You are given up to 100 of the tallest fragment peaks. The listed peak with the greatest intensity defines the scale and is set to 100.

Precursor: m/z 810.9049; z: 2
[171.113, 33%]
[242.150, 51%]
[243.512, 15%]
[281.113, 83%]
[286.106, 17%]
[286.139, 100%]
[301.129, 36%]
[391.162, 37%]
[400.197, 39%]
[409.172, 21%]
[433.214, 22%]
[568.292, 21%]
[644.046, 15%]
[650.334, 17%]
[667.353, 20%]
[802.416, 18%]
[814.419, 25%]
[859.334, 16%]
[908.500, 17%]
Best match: GLDFPAVNWVLQFD, probability 0.90
Mods: none
Elemental formula: C78H109N17O21
Mass error: -1.9 ppm
Matched intensity: 81%
Protein match: ATP-dependent RNA helicase (Ddx10, G3HFP5)
Residues: 378-391
Protein's organism: Cricetulus griseus
Observed mass: 1619.795 Da
Cleavage: one end was not made by the enzyme
Annotation:
171.113  b2
242.150  int(LQ)
281.113  y2
286.139  b3
301.129  int(NW)
391.162  y3-H2O
400.197  int(VNW)
409.172  y3
433.214  b4
568.292  int(PAVNW)
667.353  int(PAVNWV)
814.419  b8

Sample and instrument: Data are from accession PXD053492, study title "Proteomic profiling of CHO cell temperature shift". The origin of the sample is Cricetulus griseus. Experimental condition: strain: CHO-K1 (monoclonal antibody producing); material: cells; medium: SFM-II; treatment: 37 °C (no shift). Protein digestion was performed with trypsin. The measurements used Orbitrap Eclipse as the mass spectrometer and HCD for fragmentation.